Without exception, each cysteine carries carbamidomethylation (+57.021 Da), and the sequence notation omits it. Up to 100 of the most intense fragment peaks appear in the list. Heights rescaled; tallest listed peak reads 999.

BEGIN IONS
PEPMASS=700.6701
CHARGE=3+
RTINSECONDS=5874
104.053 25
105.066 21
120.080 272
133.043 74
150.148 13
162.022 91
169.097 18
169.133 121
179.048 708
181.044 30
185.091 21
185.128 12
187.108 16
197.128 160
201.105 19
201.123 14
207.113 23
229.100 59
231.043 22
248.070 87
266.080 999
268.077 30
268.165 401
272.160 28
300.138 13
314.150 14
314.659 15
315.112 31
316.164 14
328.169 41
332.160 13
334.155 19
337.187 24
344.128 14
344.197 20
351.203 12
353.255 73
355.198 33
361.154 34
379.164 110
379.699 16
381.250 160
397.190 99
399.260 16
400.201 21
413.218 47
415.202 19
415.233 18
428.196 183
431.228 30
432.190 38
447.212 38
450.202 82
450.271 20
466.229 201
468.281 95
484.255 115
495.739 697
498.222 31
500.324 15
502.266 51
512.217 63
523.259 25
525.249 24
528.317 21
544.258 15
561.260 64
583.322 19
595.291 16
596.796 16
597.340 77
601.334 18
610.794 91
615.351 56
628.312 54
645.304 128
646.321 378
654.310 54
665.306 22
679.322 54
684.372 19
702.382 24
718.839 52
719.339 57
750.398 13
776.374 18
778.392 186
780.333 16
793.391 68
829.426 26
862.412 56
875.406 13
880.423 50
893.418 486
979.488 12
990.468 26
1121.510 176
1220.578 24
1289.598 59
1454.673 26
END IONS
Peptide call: LPGCPPGVDPMVSFPVALSC
Chance of being right: 99%
Alternatives: none close
Share of listed intensity explained: 70%
Backbone bonds with an ion: 15 of 19
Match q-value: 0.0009
Neutral mass: 2098.988 Da
Peptide ends: one end was not made by the enzyme
Order not fixed by the main ion series: L1-G3, P6-G7, P15-V16
Ion assignments: y_2 at 266.080, y_1 at 179.048, b_9 at 893.418, b_3 at 268.165, y_6 at 646.321, imm(F) at 120.080, internal PPGVD at 466.229, b_8 at 778.392, b_4 at 428.196, b_11 at 1121.510, internal PVAL at 381.250, internal PV at 197.128, internal PV-CO at 169.133, y_3 at 379.164, internal PVALS at 468.281, y_2-H2O at 248.070, y_4 at 450.202, imm(C(cam)) at 133.043, y_7 at 793.391, b_13-H2O at 1289.598, internal PM at 229.100, y_8-H2O at 862.412, y_6-H2O at 628.312, b_7 at 679.322, y_8 at 880.423, internal PMV at 328.169, y_4-H2O at 432.190, y_3-H2O at 361.154, internal PGC at 315.112, internal VSFP at 431.228, internal ALS at 272.160, b_10 at 990.468, b_14 at 1454.673, imm(M) at 104.053, b_5 at 525.249, b_12 at 1220.578, a_4 at 400.201, internal FPV at 344.197, internal PMVS at 415.202, internal PM-CO at 201.105, internal VS-H2O at 169.097, internal FPVA at 415.233, internal VS at 187.108, internal DPM at 344.128, internal LS at 201.123, internal SFP-H2O at 314.150, internal SFP at 332.160, a_8 at 750.398, b_9-H2O at 875.406, internal PPGV at 351.203, internal AL at 185.128, y_9 at 979.488

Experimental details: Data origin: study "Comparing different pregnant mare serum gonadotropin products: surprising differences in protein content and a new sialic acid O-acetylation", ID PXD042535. organism=Equus caballus. Conditions of this sample: material: pregnant mare serum gonadotropin product; product: company C. Protein digestion was performed with trypsin. These spectra were measured on Q Exactive.